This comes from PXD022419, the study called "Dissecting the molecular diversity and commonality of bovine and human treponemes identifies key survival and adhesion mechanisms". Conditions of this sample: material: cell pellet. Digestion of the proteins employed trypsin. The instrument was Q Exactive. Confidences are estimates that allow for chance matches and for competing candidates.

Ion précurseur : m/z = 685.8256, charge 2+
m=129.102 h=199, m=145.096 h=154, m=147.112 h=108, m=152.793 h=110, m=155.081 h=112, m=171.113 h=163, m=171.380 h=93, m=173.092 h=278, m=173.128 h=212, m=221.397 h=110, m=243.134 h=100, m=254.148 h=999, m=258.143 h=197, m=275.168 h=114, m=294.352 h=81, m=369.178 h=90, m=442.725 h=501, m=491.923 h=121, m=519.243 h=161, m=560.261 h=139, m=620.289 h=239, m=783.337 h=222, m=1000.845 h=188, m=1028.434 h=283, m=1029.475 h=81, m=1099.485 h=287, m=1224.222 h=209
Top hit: ATVAGSTYTDEQK (99%)
Molecular formula: C57H91N15O24; Error: +0.4 ppm; Intensity explained: 63%; Bonds covered: 8 of 12; Protein match: Flagellar filament outer layer protein (HMPREF9195_02104, A0AA87TE87); Neutral mass: 1369.637 Da
Peaks accounted for: b(3)-H2O at 254.148, y(10) at 1099.485, y(9) at 1028.434, b(2) at 173.092, y(5) at 620.289, y(6) at 783.337, y(1)-H2O at 129.102, y(2)-NH3 at 258.143, internal-VA at 171.113, y(4) at 519.243, a(2) at 145.096, y(2) at 275.168, b(2)-H2O at 155.081, y(1) at 147.112